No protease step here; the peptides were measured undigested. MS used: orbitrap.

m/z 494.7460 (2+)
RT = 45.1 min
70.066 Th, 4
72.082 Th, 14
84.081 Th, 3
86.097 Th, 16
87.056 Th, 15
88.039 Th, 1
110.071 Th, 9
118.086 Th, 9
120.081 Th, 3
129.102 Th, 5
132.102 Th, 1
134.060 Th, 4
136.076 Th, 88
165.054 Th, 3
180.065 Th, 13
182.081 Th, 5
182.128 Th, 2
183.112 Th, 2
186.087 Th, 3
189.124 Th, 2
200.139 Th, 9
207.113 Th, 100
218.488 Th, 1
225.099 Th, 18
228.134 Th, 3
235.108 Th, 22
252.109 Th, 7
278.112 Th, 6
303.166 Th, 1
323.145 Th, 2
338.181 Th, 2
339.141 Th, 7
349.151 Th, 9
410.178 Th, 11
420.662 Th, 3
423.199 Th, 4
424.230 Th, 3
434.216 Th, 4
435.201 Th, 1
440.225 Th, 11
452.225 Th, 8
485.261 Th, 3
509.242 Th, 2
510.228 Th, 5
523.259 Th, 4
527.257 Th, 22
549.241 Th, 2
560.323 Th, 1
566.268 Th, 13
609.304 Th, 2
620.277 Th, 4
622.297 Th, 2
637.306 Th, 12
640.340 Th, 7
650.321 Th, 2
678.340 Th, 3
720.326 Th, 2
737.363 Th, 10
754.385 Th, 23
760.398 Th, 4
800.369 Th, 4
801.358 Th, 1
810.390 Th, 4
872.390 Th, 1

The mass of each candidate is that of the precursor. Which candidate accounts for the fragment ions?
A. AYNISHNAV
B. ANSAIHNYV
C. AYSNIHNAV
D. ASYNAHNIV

AYNISHNAV, choice A.

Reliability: near certain
Fragment matches: y1 118.086, y2 189.124, y3 303.166, y4 440.225, y5 527.257, y6 640.340, y7 754.385, b2 235.108, b3 349.151, b7 800.369, y4-NH3 423.199, y5-H2O 509.242, y5-NH3 510.228, y7-NH3 737.363, a2 207.113, internal-NA 186.087, internal-NI-CO 200.139, internal-SH 225.099, internal-NI 228.134, internal-HN 252.109, internal-YN 278.112, internal-HNA 323.145, internal-ISH 338.181, internal-SHN 339.141, internal-SHNA 410.178, internal-NISH 452.225, Imm-V 72.082, Imm-L/I 86.097, Imm-N 87.056, Imm-H 110.071, Imm-Y 136.076